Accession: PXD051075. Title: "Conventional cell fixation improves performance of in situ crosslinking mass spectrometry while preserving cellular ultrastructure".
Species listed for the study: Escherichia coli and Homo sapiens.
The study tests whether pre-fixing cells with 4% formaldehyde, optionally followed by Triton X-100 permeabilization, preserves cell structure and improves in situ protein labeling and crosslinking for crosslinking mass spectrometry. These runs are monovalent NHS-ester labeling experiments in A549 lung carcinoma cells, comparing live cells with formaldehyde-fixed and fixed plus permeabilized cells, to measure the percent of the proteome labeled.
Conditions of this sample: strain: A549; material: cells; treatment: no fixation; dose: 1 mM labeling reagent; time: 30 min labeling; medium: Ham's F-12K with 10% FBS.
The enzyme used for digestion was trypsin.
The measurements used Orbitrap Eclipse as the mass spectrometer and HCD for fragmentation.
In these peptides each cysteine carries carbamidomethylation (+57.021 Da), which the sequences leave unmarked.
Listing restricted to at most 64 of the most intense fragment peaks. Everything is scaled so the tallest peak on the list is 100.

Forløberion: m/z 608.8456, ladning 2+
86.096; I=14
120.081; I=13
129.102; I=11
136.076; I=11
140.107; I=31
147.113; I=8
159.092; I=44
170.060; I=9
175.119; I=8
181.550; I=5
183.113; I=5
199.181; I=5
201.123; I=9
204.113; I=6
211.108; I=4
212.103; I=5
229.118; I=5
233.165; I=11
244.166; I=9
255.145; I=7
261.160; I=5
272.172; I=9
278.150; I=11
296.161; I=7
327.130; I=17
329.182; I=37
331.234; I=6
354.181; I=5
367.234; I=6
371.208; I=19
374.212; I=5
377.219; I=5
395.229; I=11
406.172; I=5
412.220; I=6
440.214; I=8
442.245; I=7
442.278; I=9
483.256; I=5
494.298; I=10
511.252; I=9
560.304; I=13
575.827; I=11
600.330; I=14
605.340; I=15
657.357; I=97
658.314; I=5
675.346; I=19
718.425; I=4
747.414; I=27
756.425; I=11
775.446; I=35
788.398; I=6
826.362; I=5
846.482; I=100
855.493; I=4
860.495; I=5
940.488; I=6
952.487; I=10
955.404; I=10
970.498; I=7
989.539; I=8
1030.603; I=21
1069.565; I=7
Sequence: WK[+56.0262]AGLYGLPR
Confidence in the match: 90%
Elemental formula: C59H89N15O13
Monoisotopic mass: 1215.6764 Da
Mass error: +0.2 ppm
Bonds covered: 8 of 9
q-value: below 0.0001
Protein's organism: Homo sapiens
Order not fixed by the main ion series: G7-L8
Peak identities: 846.482: y8+; 159.092: imm W; 775.446: y7+; 1030.603: y9+; 371.208: b2+; 605.340: y5+; 600.330: precursor-NH3++; 86.096: imm L/I; 136.076: imm Y; 272.172: y2+; 442.278: y4+; 175.119: y1+; 442.245: b3+; 255.145: y2-NH3+; 354.181: b2-NH3+; 718.425: y6+